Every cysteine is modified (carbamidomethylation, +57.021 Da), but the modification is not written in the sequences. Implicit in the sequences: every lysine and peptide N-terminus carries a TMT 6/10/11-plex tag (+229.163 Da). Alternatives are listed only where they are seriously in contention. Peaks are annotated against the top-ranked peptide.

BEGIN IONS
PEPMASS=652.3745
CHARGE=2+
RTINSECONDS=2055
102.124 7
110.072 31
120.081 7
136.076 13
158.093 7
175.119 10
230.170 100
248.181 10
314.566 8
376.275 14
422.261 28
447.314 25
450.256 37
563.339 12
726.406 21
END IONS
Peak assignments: 136.076 -> Imm-Y, 230.170 -> whole tag, 376.275 -> y1, 422.261 -> a2, 447.314 -> y2, 450.256 -> b2, 563.339 -> b3, 726.406 -> b4
What it could be:
1. GYIYMAK (0.99)
Modified residues: only the fixed ones | Elemental formula: C56[13C]8H100N10[15N]2O14S | Calculated monoisotopic mass: 1302.7412 Da | Precursor mass error: -5.2 ppm | Explained intensity: 76%

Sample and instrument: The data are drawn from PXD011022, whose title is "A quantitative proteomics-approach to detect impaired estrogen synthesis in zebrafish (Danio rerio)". Sample organism: Danio rerio. Sample conditions: material: testis; time: 21 days exposure. The sample was digested using trypsin. MS/MS acquired on Q Exactive.